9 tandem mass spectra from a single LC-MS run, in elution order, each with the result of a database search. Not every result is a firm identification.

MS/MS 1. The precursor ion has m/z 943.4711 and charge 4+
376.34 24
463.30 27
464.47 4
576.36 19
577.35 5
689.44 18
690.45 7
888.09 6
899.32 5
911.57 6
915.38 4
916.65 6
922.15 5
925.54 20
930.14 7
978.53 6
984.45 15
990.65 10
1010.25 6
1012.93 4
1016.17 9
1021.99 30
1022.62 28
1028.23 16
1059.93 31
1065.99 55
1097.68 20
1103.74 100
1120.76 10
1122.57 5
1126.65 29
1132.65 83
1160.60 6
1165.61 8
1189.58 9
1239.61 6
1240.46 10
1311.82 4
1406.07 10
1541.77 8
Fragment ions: 376.34 -> y1, 463.30 -> y2, 576.36 -> y3, 689.44 -> y4, 1122.57 -> y21^2, 1103.74 -> b17^2, 1160.60 -> b19^2, 1239.61 -> b21^2, 1311.82 -> b23^2, 1406.07 -> b25^2, 464.47 -> y2 iso1, 577.35 -> y3 iso1, 690.45 -> y4 iso1
Top hit: [+229.1629]-EAESC[+57.0215]DC[+57.0215]LQGFQLTHSLGGGTGSGMGTLLISK[+229.1629] picked at isotope +1 (high)
Mods: a TMT 6/10/11-plex tag on the N-terminus, carbamidomethylation on C5, carbamidomethylation on C7 and a TMT 6/10/11-plex tag on K32
Bonds covered: 10 of 31
Precursor neutral mass: 3769.855 Da (M+1 peak)

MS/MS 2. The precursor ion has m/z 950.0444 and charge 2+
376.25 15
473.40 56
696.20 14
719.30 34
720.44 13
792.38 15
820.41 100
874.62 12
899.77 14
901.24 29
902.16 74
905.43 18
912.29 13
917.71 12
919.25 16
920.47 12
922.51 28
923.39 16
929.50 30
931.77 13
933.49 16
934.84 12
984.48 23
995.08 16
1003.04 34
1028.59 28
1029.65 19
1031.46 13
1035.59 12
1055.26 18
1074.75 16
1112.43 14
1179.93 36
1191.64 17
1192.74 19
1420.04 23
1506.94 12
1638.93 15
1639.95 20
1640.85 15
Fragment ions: 376.25 -> y1, 719.30 -> y4, 1420.04 -> y11, 1506.94 -> y12, 792.38 -> b5, 905.43 -> b6, 720.44 -> y4 iso1
Top hit: [+229.1629]-YSPSQIGAFVLMK[+229.1629] (moderate)
Precursor neutral mass: 1898.074 Da

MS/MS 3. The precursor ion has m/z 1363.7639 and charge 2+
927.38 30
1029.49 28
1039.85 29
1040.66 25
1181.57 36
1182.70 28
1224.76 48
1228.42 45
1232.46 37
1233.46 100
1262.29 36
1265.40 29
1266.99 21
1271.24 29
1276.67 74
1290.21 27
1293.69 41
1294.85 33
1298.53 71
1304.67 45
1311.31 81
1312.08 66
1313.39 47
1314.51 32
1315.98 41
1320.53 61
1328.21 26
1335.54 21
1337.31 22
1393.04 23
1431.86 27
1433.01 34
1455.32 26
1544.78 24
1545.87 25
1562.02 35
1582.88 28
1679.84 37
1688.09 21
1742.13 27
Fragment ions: 1029.49 -> y7, 1431.86 -> y12, 1544.78 -> y13, 1039.85 -> b7, 1181.57 -> b9, 1276.67 -> b10-H2O, 1182.70 -> b9 iso1, 1545.87 -> y13 iso1
Top hit: [+229.1629]-YVASYLLAALGGNSSPSAK[+42.0106]DIK[+229.1629] picked at isotope +1 (low)
Precursor neutral mass: 2725.513 Da (M+1 peak)

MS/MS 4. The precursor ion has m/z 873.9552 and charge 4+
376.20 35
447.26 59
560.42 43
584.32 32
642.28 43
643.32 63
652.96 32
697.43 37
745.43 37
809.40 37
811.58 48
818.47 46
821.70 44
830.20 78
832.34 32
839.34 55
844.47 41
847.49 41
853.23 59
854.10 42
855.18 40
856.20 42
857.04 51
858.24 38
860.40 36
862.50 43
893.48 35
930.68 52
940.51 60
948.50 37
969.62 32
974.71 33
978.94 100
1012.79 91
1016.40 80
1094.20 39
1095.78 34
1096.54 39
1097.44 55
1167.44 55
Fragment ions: 376.20 -> y1, 447.26 -> y2, 560.42 -> y3, 930.68 -> y14^2, 1167.44 -> y17^2, 584.32 -> b4, 974.71 -> b7, 697.43 -> y4 or b5, 811.58 -> b6 or y18^3
Top hit: [+229.1629]-LGLALNYSVFYYEIQNAPEQAC[+57.0215]HLAK[+229.1629], carrying a sodium ion in place of a proton (+21.982 Da) at an undetermined site (high)
Precursor neutral mass: 3491.792 Da

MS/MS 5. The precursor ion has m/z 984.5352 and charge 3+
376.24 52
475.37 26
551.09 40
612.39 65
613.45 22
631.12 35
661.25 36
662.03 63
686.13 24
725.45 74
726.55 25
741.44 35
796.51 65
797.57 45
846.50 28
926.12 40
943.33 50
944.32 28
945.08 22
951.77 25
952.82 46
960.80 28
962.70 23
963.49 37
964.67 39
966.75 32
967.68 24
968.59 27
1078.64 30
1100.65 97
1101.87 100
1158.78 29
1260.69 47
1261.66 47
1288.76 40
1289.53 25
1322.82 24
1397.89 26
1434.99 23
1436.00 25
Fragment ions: 376.24 -> y1, 475.37 -> y2, 741.44 -> y4, 1100.65 -> y7, 1260.69 -> y8, 960.80 -> y13^2, 725.45 -> b5, 796.51 -> b6, 1158.78 -> b9, 661.25 -> b10^2, 926.12 -> b14^2, 612.39 -> y3 or b4, 726.55 -> b5 iso1
Top hit: [+229.1629]-GLVLIAFSQYLQQC[+57.0215]PFDEHVK[+229.1629] picked at isotope +1 (moderate); [+229.1629]-GLVLIAFSQYLQQ[+0.9840]C[+57.0215]PFDEHVK[+229.1629] (very low)
Precursor neutral mass: 2950.584 Da (M+1 peak)

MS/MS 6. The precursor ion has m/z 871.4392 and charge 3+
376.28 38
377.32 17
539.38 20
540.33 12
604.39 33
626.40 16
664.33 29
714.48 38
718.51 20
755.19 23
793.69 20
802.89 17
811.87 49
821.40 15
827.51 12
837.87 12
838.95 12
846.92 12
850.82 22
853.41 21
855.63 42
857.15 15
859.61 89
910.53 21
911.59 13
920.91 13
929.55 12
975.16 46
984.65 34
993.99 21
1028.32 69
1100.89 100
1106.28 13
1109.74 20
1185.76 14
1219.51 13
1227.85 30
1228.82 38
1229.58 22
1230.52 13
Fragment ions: 376.28 -> y1, 539.38 -> y2, 626.40 -> y3, 1185.76 -> y8, 718.51 -> y10^2, 910.53 -> y14^2, 975.16 -> y15^2, 1106.28 -> y17^2, 664.33 -> b4, 714.48 -> b11^2, 821.40 -> b13^2, 929.55 -> b15^2, 993.99 -> b16^2
Top hit: [+229.1629]-TAFDEAIAELDTLSEESYK[+229.1629] and a sodium ion in place of a proton (+21.982 Da), position not fixed by the fragments (high)
Precursor neutral mass: 2611.296 Da

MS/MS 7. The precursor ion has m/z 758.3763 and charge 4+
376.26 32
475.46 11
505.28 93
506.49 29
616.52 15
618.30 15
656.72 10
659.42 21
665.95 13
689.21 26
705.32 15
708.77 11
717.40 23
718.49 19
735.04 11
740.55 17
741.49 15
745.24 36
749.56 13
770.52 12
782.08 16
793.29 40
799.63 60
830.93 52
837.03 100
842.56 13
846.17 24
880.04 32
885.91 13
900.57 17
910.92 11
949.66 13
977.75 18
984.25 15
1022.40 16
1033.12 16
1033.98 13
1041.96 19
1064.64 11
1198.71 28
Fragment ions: nothing assigned
Top hit: no reliable match
Precursor neutral mass: 3029.476 Da

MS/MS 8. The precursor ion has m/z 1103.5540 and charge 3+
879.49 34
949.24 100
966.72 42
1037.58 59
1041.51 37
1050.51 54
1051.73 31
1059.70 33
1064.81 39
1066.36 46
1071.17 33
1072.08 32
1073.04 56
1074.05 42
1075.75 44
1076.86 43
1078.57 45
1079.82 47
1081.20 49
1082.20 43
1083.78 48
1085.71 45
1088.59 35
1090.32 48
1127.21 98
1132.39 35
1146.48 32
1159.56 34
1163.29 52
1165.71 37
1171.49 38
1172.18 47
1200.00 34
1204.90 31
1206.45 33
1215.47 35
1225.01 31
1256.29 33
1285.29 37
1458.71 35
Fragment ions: 879.49 -> y6, 966.72 -> y7, 1037.58 -> y8, 1064.81 -> b6, 949.24 -> b13^2, 1215.47 -> b19^2
Top hit: [+229.1629]-EK[+42.0106]LC[+57.0215]YVALDFEQEMATAASSSSLEK[+229.1629] picked at isotope +1 (low)
Precursor neutral mass: 3307.640 Da (M+1 peak)

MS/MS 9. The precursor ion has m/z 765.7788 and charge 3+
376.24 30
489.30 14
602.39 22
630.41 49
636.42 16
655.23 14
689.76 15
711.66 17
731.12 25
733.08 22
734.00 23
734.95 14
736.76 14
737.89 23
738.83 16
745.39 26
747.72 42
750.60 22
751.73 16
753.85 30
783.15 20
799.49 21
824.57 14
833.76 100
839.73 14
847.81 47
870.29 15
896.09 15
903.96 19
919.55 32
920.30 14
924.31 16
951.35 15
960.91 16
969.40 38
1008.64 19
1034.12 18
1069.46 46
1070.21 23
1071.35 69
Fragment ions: 376.24 -> y1, 489.30 -> y2, 602.39 -> y3, 824.57 -> y5, 1008.64 -> y7, 833.76 -> y14^2, 919.55 -> y16^2, 969.40 -> y17^2, 630.41 -> b4, 736.76 -> b13^2, 847.81 -> b15^2, 903.96 -> b16^2, 960.91 -> b17^2 or y17-NH3^2
Top hit: [+229.1629]-EVGDGTTSVVIIAAELLK[+229.1629] and a sodium ion in place of a proton (+21.982 Da), position not fixed by the fragments (high)
Precursor neutral mass: 2294.315 Da

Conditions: The origin of the sample is Homo sapiens. Paired high grade serous ovarian cancer cell lines taken from three patients before and after acquiring platinum resistance were treated with carboplatin (8 and 24 hours) or vehicle, in biological triplicate, and profiled by multiomics to find pathways linked to resistance. These runs are the acetylome of the cell lines, multiplexed as six TMT-10plex groups, each with a pooled bridge channel. Conditions of this sample: material: cells; health: high grade serous ovarian cancer; extract: acetyl-lysine peptide enrichment (acetylome); multiplexed conditions: cell line pairs (platinum-sensitive and resistant), carboplatin 8 h, 24 h or vehicle, plus bridge channel. Enzyme: trypsin. Mass spectrometer Orbitrap Fusion, fragmentation CID. MS2 resolution: low (0.5 m/z tolerance).